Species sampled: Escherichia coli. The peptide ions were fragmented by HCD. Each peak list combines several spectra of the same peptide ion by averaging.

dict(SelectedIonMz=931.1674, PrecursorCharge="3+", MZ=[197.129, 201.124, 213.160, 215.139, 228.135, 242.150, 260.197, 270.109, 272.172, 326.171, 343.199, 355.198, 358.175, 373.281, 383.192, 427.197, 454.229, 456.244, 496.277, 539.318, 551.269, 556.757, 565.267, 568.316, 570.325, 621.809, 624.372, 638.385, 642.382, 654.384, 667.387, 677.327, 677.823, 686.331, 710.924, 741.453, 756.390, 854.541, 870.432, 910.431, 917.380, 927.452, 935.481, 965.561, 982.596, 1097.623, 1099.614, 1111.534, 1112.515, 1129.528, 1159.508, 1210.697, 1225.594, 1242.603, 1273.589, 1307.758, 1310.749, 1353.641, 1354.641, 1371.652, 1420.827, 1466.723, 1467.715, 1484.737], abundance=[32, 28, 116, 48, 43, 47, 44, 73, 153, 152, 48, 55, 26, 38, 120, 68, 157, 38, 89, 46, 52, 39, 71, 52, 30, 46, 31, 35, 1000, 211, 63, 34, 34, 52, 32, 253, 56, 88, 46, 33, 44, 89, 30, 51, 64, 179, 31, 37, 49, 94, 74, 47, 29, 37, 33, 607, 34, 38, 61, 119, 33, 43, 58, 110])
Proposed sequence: VINDKGENGW(ox)LEIPIDQLVPGDIIK, near certain
Mods: oxidation on W10; Molecular formula: C126H203N31O40; Calculated monoisotopic mass: 2790.4804 Da; Share of listed intensity explained: 82%; Bonds covered: 17 of 24; Protein match: Magnesium-transporting ATPase, P-type 1 (mgtA, P0ABB8); Residues: 162-186; Species: Escherichia coli; Residues the ladder does not order: V1-I2, N3-K5, G6-E7, P20-D22, I24-K25
Peaks accounted for:
  197.129 internal VP
  213.160 b2
  228.135 internal IN
  242.150 internal QL
  260.197 y2
  270.109 internal PGD
  326.171 internal PID
  358.175 internal NDK
  373.281 y3
  383.192 internal PGDI
  454.229 internal PIDQ
  456.244 internal DQLV
  496.277 internal PGDII
  556.757 b10-NH3++
  565.267 b10++
  570.325 b5
  621.809 b11++
  624.372 y6-H2O
  642.382 y6
  654.384 y12++
  677.327 b12-H2O++
  677.823 b12-NH3++
  686.331 b12++
  710.924 y13++
  741.453 y7
  756.390 b7
  854.541 y8
  870.432 b8
  910.431 b9-NH3
  927.452 b9
  965.561 y9-NH3
  982.596 y9
  1097.623 y10
  1129.528 b10
  1210.697 y11
  1225.594 b11-NH3
  1242.603 b11
  1307.758 y12
  1353.641 b12-H2O
  1354.641 b12-H2O 13C
  1371.652 b12
  1466.723 b13-H2O
  1467.715 b13-NH3
  1484.737 b13